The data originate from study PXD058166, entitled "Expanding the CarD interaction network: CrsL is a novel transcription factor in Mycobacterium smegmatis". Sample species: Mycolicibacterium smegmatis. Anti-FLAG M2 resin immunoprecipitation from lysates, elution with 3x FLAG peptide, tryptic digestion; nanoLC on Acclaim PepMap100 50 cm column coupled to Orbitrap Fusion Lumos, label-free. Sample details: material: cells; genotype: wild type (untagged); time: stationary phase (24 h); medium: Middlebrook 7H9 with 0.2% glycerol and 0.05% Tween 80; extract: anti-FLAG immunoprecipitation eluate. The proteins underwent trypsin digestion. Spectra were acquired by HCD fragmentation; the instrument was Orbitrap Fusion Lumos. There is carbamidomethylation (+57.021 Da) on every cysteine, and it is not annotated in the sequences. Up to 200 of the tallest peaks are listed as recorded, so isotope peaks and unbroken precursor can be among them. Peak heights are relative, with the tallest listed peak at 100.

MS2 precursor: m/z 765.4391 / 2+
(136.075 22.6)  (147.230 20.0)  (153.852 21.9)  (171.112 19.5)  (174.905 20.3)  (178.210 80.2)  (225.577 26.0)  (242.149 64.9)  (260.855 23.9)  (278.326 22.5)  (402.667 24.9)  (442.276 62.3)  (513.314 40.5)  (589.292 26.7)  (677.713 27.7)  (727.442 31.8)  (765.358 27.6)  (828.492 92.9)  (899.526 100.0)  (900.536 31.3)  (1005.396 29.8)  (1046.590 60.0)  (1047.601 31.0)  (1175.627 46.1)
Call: IGAIEFATTIAPGLR
Chance of being right: 99%
Formula: C70H116N18O20
Monoisotopic mass: 1528.8613 Da
Precursor error: +1.5 ppm
Share of listed intensity explained: 61%
Bonds covered: 9 of 14
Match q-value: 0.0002
Protein: Anion-transporting ATPase (MSMEI_6033, I7FME3)
Annotated peaks:
b2 171.112
b3 242.149
y4 442.276
y5 513.314
y7 727.442
y8 828.492
y9 899.526
y9 13C 900.536
y10 1046.590
y10 13C 1047.601
y11 1175.627